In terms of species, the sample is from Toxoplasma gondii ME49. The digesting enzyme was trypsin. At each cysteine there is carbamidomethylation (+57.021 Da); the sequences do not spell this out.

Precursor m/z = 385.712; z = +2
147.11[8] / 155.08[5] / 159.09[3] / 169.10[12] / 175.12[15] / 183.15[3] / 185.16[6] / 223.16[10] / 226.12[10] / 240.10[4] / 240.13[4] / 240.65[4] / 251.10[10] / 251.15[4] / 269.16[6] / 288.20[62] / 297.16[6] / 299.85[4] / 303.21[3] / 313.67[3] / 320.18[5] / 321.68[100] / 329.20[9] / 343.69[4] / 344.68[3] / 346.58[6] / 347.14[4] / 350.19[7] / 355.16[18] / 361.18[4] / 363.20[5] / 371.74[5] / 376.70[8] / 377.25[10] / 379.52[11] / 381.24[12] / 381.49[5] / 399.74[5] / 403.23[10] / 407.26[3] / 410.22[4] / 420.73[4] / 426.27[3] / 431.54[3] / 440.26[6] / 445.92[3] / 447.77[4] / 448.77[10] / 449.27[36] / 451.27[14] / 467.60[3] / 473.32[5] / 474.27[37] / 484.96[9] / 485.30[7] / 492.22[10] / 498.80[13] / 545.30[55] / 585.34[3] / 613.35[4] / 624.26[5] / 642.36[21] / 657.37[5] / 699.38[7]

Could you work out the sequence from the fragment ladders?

Precursor neutral mass is 769.409 Da (m/z 385.712, charge state 2+).

y ladder from the C-terminus, baseline water + proton = 19.018:
y1 175.12: +156.10 = R
y2 288.20: +113.08 = L/I
y3 403.23: +115.03 = D
y4 474.27: +71.04 = A
y5 545.30: +71.03 = A
y6 642.36: +97.06 = P
y7 699.38: +57.02 = G
The gap from the last y ion to the whole peptide (MH+) is 71.04, which corresponds to A

b-ion series, N-terminus onward, starting at 1.007 (a proton):
b? 226.12: +225.11 = a mass that would fit P + Q
b? 297.16: +71.04 = A

This spectrum was matched to AGPAADLR, which has a computed mass of 769.408 Da. Caveat: nothing in these steps tells L from I.

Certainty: near certain, 99%
Fragment annotation:
m/z 175.12: y(1)
m/z 288.20: y(2)
m/z 403.23: y(3)
m/z 474.27: y(4)
m/z 545.30: y(5)
m/z 642.36: y(6)
m/z 321.68: y(6)++
m/z 699.38: y(7)
m/z 350.19: y(7)++
m/z 226.12: b(3)
m/z 297.16: b(4)
m/z 269.16: a(4)
m/z 376.70: p-H2O++
m/z 155.08: internal GP
m/z 169.10: internal PA
m/z 240.13: internal PAA
m/z 355.16: internal PAAD